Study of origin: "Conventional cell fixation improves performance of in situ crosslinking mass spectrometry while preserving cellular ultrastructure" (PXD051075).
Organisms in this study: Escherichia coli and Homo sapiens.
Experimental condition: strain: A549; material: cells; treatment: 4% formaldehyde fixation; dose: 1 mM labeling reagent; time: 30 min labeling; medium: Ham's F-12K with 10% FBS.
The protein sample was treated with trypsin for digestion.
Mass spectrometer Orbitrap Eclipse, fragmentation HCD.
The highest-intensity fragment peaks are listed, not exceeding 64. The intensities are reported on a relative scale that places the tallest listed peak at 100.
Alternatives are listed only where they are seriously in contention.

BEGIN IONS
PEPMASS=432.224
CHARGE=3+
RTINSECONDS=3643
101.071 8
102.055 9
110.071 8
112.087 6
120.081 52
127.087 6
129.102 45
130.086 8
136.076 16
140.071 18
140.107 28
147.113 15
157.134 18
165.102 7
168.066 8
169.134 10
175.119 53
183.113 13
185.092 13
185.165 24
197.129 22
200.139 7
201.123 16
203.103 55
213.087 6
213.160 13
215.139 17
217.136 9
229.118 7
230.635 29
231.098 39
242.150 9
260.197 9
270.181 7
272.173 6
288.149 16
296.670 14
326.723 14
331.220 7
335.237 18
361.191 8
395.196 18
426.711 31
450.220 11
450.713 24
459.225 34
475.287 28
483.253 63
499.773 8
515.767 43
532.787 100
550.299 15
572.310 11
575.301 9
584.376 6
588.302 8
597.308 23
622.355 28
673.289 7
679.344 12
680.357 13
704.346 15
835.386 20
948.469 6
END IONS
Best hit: TEVLMENFRR
Certainty: 99%
Modifications: none | Chemical formula: C55H91N17O17S | Calculated monoisotopic mass: 1293.6500 Da | Cleavages seen: 8 of 9 | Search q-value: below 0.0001 | Source protein: RuvB-like 1 (RUVBL1, Q9Y265) | Residues: 109-118
Peak annotations: 175.119 is y1 | 331.220 is y2 | 296.670 is y4++ | 361.191 is y5++ | 426.711 is y6++ | 483.253 is y7++ | 532.787 is y8++ | 597.308 is y9++ | 231.098 is b2 | 575.301 is y4-NH3 | 704.346 is y5-NH3 | 835.386 is y6-NH3 | 948.469 is y7-NH3 | 588.302 is y9-H2O++ | 213.087 is b2-H2O | 203.103 is a2 | 185.165 is internal VL-CO | 201.123 is internal EV-CO | 213.160 is internal VL | 229.118 is internal EV | 102.055 is imm(E) | 112.087 is imm(R-NH3) | 120.081 is imm(F)